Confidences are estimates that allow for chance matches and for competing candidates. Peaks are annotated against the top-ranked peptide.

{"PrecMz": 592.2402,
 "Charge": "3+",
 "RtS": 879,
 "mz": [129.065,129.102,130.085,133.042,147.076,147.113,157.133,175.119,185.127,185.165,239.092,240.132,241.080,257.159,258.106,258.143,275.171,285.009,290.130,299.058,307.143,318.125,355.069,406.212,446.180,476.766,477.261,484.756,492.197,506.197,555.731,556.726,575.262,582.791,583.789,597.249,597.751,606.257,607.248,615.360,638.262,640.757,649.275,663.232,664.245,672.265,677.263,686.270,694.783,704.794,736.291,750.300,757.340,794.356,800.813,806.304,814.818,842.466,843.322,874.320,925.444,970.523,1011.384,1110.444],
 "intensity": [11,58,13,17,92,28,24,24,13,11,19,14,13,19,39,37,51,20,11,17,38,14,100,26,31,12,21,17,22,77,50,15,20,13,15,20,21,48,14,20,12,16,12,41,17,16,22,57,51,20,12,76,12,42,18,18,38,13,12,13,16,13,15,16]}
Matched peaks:
y2-H2O+ 129.065
imm(C(cam)) 133.042
y2+ 147.076
y3-H2O+ 258.106
b3+ 446.180
b9++ 506.197
b10++ 555.731
b11-H2O++ 597.249
b11-H2O++ isotope 597.751
b11++ 606.257
b5+ 663.232
b12-H2O++ 677.263
b12++ 686.270
b13++ 750.300
b14-NH3++ 806.304
b14++ 814.818
b15++ 843.322
b8+ 874.320
b9+ 1011.384
b10+ 1110.444
Best match: RC(+57.02)EC(+57.02)GPGGHVTC(+57.02)QEGA
P(correct): 99%
Mods: carbamidomethylation on C2, carbamidomethylation on C4 and carbamidomethylation on C12
Chemical formula: C67H107N25O26S3
Mass error: +0.4 ppm
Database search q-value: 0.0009
Source protein: IgGFc-binding protein (FCGBP, Q9Y6R7)
Precursor neutral mass: 1773.699 Da

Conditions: Digest: trypsin.